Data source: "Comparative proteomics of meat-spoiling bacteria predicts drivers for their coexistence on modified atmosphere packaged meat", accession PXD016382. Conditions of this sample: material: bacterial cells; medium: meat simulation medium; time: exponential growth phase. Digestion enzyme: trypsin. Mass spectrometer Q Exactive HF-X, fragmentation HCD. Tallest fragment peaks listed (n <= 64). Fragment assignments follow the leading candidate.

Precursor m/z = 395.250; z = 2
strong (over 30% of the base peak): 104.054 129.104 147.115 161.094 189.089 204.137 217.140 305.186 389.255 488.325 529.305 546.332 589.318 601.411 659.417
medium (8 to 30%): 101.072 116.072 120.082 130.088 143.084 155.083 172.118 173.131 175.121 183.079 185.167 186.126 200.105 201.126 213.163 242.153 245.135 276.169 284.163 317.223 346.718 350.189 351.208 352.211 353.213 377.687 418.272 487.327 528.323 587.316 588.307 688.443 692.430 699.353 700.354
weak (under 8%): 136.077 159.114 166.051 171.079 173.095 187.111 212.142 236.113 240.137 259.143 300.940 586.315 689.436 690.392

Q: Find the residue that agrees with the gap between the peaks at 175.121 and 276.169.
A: Peak-to-peak difference 101.048; matches threonine (T), residue mass 101.048.

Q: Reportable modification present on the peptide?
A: None to report.

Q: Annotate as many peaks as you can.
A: {"a(2)": 161.09, "b(2)-H2O": 171.08, "y(1)": 175.12, "b(2)": 189.09, "y(2)-NH3": 259.14, "y(2)": 276.17, "b(3)-H2O": 284.16, "y(3)": 389.26, "y(4)": 488.33, "y(5)": 601.41, "y(6)": 688.44}

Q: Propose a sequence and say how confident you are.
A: TSLVLTR
Match confidence: confident
Another precursor seems to contribute: MLQLTGK (2+), giving y(1) 147.12, y(2) 204.14, b(2) 245.14, y(3) 305.19, y(4) 418.27, y(5) 546.33, y(6) 659.42